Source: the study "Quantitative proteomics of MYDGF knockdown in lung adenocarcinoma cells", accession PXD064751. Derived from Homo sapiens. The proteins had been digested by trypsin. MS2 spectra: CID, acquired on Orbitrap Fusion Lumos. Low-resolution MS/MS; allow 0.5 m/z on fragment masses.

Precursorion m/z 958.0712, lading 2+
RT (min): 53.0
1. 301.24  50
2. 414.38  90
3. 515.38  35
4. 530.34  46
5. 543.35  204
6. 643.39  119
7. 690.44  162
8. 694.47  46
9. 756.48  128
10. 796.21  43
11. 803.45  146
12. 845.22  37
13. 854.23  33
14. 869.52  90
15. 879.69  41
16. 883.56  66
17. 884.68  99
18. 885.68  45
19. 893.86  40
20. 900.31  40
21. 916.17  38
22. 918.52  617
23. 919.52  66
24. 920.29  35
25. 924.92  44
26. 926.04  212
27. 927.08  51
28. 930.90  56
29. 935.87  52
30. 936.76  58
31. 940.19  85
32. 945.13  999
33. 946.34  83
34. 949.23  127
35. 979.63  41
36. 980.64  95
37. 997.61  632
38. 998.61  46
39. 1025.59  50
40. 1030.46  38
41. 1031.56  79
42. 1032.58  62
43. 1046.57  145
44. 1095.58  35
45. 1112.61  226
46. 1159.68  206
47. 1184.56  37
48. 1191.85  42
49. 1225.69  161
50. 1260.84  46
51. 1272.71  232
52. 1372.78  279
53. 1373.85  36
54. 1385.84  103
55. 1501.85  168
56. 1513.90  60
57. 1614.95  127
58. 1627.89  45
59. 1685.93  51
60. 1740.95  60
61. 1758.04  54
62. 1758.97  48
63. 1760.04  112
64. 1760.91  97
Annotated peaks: 530.34 -> y4; 643.39 -> y5; 756.48 -> y6; 869.52 -> y7; 997.61 -> y8; 1112.61 -> y9; 1225.69 -> y10; 1372.78 -> y11; 1501.85 -> y12; 1614.95 -> y13; 301.24 -> b1; 414.38 -> b2; 543.35 -> b3; 690.44 -> b4; 803.45 -> b5; 918.52 -> b6; 1046.57 -> b7; 1159.68 -> b8; 1272.71 -> b9; 1385.84 -> b10; 1513.90 -> b11; 1627.89 -> b12; 1740.95 -> b13; 979.63 -> y8-H2O; 980.64 -> y8-NH3; 1095.58 -> y9-NH3; 515.38 -> a3; 949.23 -> parent-H2O²⁺; 919.52 -> b6+i; 998.61 -> y8+i; 1373.85 -> y11+i
Peptide matches:
1) (+229.16)-ALEFLDQLLLQNIR: near certain, 99%
Modifications: a TMT 6/10/11-plex tag on the N-terminus; Theoretical neutral mass: 1914.1141 Da; Precursor mass error: +7.2 ppm; Explained intensity: 61%; Cleavages seen: 13 of 13; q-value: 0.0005; Protein: Condensin-2 complex subunit D3 (NCAPD3, P42695); Location: 639-652; Protein's organism: Homo sapiens; Observed mass: 1914.128 Da